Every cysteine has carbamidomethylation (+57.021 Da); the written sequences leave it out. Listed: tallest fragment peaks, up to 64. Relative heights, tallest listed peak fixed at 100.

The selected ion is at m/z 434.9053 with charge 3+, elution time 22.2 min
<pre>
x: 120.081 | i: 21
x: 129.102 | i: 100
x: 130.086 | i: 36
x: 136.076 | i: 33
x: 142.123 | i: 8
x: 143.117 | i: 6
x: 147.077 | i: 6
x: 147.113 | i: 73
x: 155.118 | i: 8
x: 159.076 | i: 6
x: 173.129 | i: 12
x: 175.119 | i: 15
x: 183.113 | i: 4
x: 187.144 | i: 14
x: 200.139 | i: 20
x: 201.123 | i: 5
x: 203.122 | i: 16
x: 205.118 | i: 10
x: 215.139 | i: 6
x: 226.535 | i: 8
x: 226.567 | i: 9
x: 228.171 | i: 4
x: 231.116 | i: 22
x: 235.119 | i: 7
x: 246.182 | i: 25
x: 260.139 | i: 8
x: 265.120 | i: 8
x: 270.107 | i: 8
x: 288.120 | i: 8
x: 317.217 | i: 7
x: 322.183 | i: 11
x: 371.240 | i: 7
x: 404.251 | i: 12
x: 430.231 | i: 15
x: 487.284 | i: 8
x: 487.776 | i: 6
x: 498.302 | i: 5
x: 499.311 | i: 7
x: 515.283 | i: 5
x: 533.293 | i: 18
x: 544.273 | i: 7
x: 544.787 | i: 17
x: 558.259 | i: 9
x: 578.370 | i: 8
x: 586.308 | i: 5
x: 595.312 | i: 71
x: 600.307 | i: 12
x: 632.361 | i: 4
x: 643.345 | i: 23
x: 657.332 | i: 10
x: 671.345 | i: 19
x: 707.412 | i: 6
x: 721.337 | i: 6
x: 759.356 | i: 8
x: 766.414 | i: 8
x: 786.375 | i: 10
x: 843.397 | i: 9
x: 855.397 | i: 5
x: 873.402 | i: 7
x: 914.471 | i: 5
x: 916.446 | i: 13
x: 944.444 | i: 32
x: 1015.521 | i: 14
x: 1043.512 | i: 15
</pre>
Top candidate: ITDRNAVESAVK
Estimated confidence: 0.99
Modified residues: none
Formula: C54H95N17O20
Calculated mass: 1301.6939 Da
Error: +0.1 ppm
Share of listed intensity explained: 48%
Bond coverage: 9 of 11
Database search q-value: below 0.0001
Protein's organism: Fervidobacterium pennivorans
Cleavage: one end was not made by the enzyme
Matched peaks:
y1-H2O+: 129.102
y1+: 147.113
y11++: 595.312
y1-NH3+: 130.086
y2+: 246.182
b6+: 671.345
y5+: 533.293
y10++: 544.787
a2+: 187.144
y4+: 404.251
b5+: 600.307
int(ESA): 288.120
int(ESA-H2O): 270.107
y3+: 317.217
b2+: 215.139
y11-H2O++: 586.308
y5-H2O+: 515.283
y2-H2O+: 228.171
y6+: 632.361

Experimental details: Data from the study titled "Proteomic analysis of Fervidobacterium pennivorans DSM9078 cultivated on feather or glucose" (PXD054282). Sampled organism(s): Fervidobacterium pennivorans DSM 9078. Sample conditions: strain: DSM 9078; genome: CP003260. Enzyme used for proteolysis: trypsin. Which instrument? Orbitrap Exploris 480.